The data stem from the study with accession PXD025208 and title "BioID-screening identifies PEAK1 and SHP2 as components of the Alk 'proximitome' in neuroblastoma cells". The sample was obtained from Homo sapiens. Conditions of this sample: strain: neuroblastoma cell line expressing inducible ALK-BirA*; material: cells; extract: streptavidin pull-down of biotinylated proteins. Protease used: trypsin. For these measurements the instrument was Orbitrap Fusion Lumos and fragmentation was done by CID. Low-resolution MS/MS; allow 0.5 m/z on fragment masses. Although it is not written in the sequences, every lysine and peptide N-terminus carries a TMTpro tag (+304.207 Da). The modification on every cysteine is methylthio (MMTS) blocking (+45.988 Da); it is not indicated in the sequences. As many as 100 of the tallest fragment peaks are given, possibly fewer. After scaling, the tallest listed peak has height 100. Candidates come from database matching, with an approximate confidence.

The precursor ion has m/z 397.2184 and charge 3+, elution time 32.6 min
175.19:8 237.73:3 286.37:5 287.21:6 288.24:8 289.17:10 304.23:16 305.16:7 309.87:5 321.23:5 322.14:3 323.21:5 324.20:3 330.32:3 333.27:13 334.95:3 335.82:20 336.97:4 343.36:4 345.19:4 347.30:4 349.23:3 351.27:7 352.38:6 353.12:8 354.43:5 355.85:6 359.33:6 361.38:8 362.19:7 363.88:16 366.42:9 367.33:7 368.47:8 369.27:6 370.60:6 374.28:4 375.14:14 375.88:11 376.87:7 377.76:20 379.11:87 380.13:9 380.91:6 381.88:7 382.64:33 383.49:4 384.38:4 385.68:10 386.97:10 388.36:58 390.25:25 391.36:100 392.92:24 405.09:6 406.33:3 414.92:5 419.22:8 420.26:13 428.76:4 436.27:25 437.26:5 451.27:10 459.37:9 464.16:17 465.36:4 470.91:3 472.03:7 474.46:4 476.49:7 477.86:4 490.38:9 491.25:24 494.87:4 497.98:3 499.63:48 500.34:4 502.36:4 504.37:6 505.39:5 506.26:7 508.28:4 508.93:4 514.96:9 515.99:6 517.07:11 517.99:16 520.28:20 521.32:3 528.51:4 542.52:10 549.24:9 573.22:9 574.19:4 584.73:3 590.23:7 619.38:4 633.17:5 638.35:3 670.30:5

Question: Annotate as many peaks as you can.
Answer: 175.19 y1; 289.17 y2; 335.82 y5 2+; 419.22 b1; 436.27 y3; 437.26 y3 M+1; 451.27 b5 2+; 520.28 b2; 521.32 b2 M+1; 573.22 y4; 574.19 y4 M+1; 670.30 y5

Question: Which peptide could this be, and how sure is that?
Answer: NTPHFNR, confident, 98%

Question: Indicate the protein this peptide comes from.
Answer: Ribosomal RNA processing protein 1 homolog B (RRP1B, Q14684), residues 315 to 321.